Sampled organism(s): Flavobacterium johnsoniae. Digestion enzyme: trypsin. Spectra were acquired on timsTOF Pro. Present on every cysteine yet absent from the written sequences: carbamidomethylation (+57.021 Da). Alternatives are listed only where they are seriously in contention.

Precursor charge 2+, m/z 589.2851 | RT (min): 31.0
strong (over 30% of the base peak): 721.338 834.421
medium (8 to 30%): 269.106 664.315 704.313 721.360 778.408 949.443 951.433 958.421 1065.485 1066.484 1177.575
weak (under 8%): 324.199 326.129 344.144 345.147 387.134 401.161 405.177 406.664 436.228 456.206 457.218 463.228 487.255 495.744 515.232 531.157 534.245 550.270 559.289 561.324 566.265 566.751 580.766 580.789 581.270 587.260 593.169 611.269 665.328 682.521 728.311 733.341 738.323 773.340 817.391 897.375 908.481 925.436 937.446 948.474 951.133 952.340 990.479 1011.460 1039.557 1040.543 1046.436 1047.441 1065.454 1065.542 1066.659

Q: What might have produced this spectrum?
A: IDDLGNNNFR (prob. 99%)

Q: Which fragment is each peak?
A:
- 326.129: b3-H2O+
- 344.144: b3+
- 436.228: y3+
- 550.270: y4+
- 580.766: prec-NH3++
- 581.270: prec-NH3++ iso1
- 611.269: b6-NH3+
- 664.315: y5+
- 704.313: y6-NH3+
- 721.338: y6+
- 817.391: y7-NH3+
- 834.421: y7+
- 949.443: y8+
- 1047.441: y9-NH3+